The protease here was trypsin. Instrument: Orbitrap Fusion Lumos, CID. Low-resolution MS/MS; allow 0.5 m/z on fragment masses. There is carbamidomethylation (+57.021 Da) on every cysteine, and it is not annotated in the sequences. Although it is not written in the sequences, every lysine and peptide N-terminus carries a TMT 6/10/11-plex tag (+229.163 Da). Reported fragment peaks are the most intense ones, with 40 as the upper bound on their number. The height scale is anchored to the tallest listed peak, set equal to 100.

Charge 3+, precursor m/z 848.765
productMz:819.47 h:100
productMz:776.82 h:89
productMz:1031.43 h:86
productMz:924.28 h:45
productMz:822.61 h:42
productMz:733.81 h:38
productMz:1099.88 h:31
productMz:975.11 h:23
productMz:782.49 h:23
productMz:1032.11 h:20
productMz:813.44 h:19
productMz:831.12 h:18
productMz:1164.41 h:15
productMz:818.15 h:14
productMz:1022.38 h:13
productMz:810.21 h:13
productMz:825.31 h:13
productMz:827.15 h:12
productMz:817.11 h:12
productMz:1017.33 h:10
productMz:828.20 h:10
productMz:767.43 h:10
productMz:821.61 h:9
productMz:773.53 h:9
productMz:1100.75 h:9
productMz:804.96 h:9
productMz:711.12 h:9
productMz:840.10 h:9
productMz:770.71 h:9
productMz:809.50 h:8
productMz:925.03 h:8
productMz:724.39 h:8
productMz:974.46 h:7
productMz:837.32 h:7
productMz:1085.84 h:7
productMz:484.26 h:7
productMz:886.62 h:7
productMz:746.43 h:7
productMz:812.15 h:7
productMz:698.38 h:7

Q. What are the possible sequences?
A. DVAEEITNYRPTIDTLHEQA - 99%

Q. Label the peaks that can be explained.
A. 484.26 is y4, 698.38 is y6, 711.12 is b10^2+, 733.81 is b17^3+, 773.53 is b5, 776.82 is b18^3+, 810.21 is b12^2+, 813.44 is y7, 819.47 is b19^3+, 924.28 is b14^2+, 974.46 is b15^2+, 1031.43 is b16^2+, 1099.88 is b17^2+, 1164.41 is b18^2+

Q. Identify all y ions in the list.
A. y4, y6 and y7.

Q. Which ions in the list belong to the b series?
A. b5, b10, b12, b14, b15, b16, b17, b18 and b19.

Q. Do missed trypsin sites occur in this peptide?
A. It has none.

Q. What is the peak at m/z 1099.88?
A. The peak at m/z 1099.88 is assigned to b17^2+, which represents the first 17 residues (DVAEEITNYRPTIDTLH), charge 2+.